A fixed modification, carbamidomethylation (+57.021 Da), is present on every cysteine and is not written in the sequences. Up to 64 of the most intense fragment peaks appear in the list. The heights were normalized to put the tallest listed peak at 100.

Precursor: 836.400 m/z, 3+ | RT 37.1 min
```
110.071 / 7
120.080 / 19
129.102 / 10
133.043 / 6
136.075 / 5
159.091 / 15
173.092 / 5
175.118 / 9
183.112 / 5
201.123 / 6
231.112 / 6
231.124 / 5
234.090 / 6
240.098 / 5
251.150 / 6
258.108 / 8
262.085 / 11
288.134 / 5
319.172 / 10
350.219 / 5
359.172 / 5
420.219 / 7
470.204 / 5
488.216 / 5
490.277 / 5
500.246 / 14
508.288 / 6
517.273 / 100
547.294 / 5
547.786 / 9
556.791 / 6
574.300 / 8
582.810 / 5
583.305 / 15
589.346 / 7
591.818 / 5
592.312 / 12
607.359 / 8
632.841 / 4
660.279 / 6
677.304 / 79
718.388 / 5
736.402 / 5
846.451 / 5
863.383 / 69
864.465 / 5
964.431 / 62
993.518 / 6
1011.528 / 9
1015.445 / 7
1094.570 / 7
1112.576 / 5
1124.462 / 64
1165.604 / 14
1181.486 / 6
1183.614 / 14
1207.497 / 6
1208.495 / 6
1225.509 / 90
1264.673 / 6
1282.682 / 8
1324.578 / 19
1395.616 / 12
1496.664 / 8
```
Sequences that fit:
1) Q(+0.98)KHLVEQFTAVTCTWCPTGSR	60%
2) something unlisted	40%
Measured neutral mass: 2506.178 Da
Marked peaks: 517.273 y5 | 1225.509 y10 | 677.304 y6 | 863.383 y7 | 1124.462 y9 | 964.431 y8 | 1324.578 y11 | 120.080 F immonium | 583.305 b10-18^2+ | 159.091 W immonium | 500.246 y5-17 | 1183.614 b10 | 1165.604 b10-18 | 592.312 b10^2+ | 1395.616 y12 | 262.085 internal TC | 319.172 y3 | 547.786 b9-18^2+ | 175.118 y1 | 1011.528 b8 | 1282.682 b11 | 258.108 internal EQ | 607.359 b5 | 1496.664 y13 | 589.346 b5-18 | 1094.570 b9-18 | 420.219 y4 | 110.071 H immonium | 201.123 internal VT | 1208.495 y10-18 M+1 | 251.150 internal HL | 508.288 b4 | 660.279 y6-17 | 1207.497 y10-18 | 1264.673 b11-18 | 556.791 b9^2+ | 133.043 C(cam) immonium | 234.090 internal TC-28 | 993.518 b8-18 | 173.092 internal TA | 736.402 b6 | 240.098 internal EQ-18 | 846.451 b7-18 | 1112.576 b9 | 288.134 internal TW | 490.277 b4-18 | 350.219 internal HLV | 718.388 b6-18 | 183.112 internal VT-18 | 864.465 b7 | 632.841 b11-18^2+

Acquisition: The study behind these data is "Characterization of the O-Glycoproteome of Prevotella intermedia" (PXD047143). Sample: Prevotella intermedia ATCC 25611 = DSM 20706. Sample details: strain: ATCC 25611. The sample was digested using trypsin. Measured on Orbitrap Fusion Lumos.